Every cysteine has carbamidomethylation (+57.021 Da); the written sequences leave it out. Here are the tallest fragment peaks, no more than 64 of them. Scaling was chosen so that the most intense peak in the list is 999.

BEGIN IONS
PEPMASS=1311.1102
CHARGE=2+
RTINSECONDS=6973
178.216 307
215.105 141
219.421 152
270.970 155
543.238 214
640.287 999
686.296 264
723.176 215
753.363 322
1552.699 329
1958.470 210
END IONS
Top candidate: DLEAADAAALQAGNGEEEILPHCNL - 60%
Annotated peaks: y5 at 640.287, y14 at 1552.699, y6 at 753.363, b7 at 686.296, y4 at 543.238

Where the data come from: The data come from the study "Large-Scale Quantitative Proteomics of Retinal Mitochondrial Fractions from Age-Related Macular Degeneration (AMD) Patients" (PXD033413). Organism of origin: Homo sapiens. Experimental condition: material: retinal pigment epithelium, organelle-enriched fraction; clinical group: early AMD (Minnesota Grading System stage 2). Proteins were digested with trypsin. Measurements were performed with Orbitrap Fusion Lumos as the instrument.